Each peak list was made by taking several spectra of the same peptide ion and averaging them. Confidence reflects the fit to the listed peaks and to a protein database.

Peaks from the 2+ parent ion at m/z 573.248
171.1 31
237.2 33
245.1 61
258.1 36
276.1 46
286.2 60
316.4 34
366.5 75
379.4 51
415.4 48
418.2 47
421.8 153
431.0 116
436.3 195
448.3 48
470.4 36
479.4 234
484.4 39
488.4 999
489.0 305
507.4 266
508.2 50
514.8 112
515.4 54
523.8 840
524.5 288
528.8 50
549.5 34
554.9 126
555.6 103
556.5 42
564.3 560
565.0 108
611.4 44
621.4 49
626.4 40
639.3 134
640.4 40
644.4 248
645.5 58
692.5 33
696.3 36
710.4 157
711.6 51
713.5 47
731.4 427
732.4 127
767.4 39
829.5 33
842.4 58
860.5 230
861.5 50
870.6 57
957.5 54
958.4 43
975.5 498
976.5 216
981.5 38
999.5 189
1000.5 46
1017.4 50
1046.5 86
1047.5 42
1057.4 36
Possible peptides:
#1 VADESHAGCEK 0.99
Modifications: none; From protein: Albumin (ALB, P02769); Protein positions: 78-88; Order not fixed by the main ion series: C9-E10
Assigned peaks: 379.4 is y3, 436.3 is y4, 507.4 is y5, 644.4 is y6, 731.4 is y7, 860.5 is y8, 431.0 is y8^2, 975.5 is y9, 488.4 is y9^2, 1046.5 is y10, 523.8 is y10^2, 171.1 is b2, 286.2 is b3, 415.4 is b4, 639.3 is b6, 710.4 is b7, 767.4 is b8, 999.5 is b10, 418.2 is y4-H2O, 626.4 is y6-H2O, 713.5 is y7-H2O, 421.8 is y8-H2O^2, 957.5 is y9-H2O, 479.4 is y9-H2O^2, 514.8 is y10-H2O^2, 484.4 is b5-H2O, 621.4 is b6-H2O, 692.5 is b7-H2O, 981.5 is b10-H2O, 611.4 is a6, 564.3 is parent-H2O^2, 508.2 is y5 13C, 640.4 is b6 13C, 645.5 is y6 13C, 711.6 is b7 13C, 732.4 is y7 13C, 861.5 is y8 13C, 976.5 is y9 13C, 1000.5 is b10 13C, 1047.5 is y10 13C

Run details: Taxonomy: Bos taurus. Ion dissociation was performed by CID. Expect fragment mass errors of up to 0.5 m/z.